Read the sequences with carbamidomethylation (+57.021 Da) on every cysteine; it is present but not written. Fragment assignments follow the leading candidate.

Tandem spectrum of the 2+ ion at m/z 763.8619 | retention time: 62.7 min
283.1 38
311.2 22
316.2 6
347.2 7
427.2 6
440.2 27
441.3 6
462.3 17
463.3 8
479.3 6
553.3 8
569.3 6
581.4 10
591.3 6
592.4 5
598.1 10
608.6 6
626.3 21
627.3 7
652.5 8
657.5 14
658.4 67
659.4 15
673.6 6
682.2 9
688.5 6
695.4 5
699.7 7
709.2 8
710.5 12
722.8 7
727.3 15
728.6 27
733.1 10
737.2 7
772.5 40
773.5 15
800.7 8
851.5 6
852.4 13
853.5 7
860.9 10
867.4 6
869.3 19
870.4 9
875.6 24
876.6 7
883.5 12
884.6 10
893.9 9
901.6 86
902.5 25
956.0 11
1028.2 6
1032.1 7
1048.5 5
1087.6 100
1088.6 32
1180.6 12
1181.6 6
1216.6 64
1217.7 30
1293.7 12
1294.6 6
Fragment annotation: a2 at 283.1; b2 at 311.2; y3 at 347.2; b3 at 440.2; b3 isotope at 441.3; y4 at 462.3; b4 at 626.3; b4 isotope at 627.3; y6 at 658.4; y6 isotope at 659.4; a5 at 727.3; b5-H2O at 737.2; y7 at 772.5; y7 isotope at 773.5; b6-H2O at 851.5; b6-NH3 at 852.4; b6-NH3 isotope at 853.5; b6 at 869.3; b6 isotope at 870.4; y8-H2O at 883.5; y8 at 901.6; y8 isotope at 902.5; b8-NH3 at 1048.5; y9 at 1087.6; y9 isotope at 1088.6; b9 at 1180.6; b9 isotope at 1181.6; y10 at 1216.6; y10 isotope at 1217.7; b10 at 1293.7; b10 isotope at 1294.6
Rank 1: YFEWENPVDLSK
Reliability: 99%
Could also be: none found
Modifications: none | Formula: C72H99N15O22 | Monoisotopic mass: 1525.7089 Da | Precursor error: +0.2 ppm | Share of listed intensity explained: 72% | Bonds covered: 8 of 11 | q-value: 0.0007 | Precursor neutral mass: 1525.709 Da

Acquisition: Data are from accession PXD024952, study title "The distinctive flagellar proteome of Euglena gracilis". Sample species: Euglena gracilis. The sample: strain: Z1; medium: Hutner's medium; material: flagellar fraction. Proteins were cut into peptides with trypsin. For these measurements the instrument was LTQ Orbitrap Velos and fragmentation was done by CID. Fragment m/z values are accurate only to about 0.5.